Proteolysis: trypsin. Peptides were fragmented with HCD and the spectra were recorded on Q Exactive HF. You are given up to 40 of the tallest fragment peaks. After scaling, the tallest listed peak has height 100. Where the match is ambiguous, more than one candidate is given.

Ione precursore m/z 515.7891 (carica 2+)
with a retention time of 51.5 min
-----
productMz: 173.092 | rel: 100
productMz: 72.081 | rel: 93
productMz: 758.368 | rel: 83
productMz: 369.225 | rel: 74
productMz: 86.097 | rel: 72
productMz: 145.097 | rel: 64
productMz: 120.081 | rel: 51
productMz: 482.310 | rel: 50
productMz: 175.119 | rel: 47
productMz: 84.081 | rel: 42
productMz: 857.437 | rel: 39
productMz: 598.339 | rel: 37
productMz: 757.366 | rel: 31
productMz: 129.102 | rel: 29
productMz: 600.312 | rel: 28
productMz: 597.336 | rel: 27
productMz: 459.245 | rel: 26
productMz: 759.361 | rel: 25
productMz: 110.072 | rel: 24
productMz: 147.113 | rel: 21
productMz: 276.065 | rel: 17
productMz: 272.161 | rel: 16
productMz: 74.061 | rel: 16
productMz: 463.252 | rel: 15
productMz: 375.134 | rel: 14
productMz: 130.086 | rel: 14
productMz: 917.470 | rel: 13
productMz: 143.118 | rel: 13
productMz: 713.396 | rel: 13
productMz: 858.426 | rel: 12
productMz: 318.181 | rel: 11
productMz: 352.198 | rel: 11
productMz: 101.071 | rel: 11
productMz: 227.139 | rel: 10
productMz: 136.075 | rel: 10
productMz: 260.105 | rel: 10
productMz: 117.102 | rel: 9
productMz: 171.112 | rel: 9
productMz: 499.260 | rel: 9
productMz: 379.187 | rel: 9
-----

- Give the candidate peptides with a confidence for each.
  LGFLHSGTAK
How sure: 0.99

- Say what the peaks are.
  y1 at 147.11, y5 at 463.25, y6 at 600.31, y7 at 713.40, y9 at 917.47, y9++ at 459.25, b2 at 171.11, b3 at 318.18, y1-H2O at 129.10, y1-NH3 at 130.09, a2 at 143.12, immonium T at 74.06, immonium K-NH3 at 84.08, immonium L/I at 86.10, immonium H at 110.07, immonium F at 120.08